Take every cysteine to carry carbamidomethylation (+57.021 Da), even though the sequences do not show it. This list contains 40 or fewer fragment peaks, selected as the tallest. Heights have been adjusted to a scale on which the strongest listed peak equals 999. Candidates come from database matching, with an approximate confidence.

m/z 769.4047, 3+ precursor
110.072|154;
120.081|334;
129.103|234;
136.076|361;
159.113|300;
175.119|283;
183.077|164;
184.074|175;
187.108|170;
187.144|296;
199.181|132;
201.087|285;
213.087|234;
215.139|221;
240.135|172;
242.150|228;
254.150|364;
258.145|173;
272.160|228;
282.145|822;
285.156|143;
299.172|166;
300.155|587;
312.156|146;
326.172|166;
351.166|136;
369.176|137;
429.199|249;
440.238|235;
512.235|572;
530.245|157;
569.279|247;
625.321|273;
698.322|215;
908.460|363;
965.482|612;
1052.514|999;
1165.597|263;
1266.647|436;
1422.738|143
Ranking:
- [Acetyl]-ASVETLLQGVTISGPIEEHQR - 0.99
Modified residues: acetylation on the N-terminus
Monoisotopic mass: 2305.1914 Da
Precursor mass error: +0.4 ppm
Intensity explained: 79%
Backbone bonds with an ion: 14 of 20
Source protein: Malate synthase, glyoxysomal (acu-9, P28345)
Protein positions: 2-22
Measured neutral mass: 2305.192 Da
Order not fixed by the main ion series: A1-S2, L6-Q8, G9-V10, P15-I16, H19-Q20
Labelled peaks:
immonium H	110.07
int. SV-CO	159.11
y1	175.12
b2-H2O	183.08
int. SV	187.11
int. TL-CO	187.14
b2	201.09
int. TL	215.14
int. GVT-H2O	240.14
int. LQ	242.15
int. GVT	258.15
a3	272.16
b3-H2O	282.15
int. QGV	285.16
int. LQG	299.17
b3	300.16
b4	429.20
y3	440.24
b5-H2O	512.24
b5	530.25
y4	569.28
b6-H2O	625.32
y5	698.32
y7	908.46
y8	965.48
y9	1052.51
y10	1165.60
y11	1266.65
y13	1422.74

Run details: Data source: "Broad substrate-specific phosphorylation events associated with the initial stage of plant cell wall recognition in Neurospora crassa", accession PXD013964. Derived from Neurospora crassa. The sample: strain: FGSC 2489; genotype: wild type; medium: Vogel's salts, pre-grown on 2% sucrose; treatment: D-galacturonic acid + L-rhamnose; dose: 1 mM each; time: 2 minute. Proteins were digested with trypsin. Spectrometer: Q Exactive.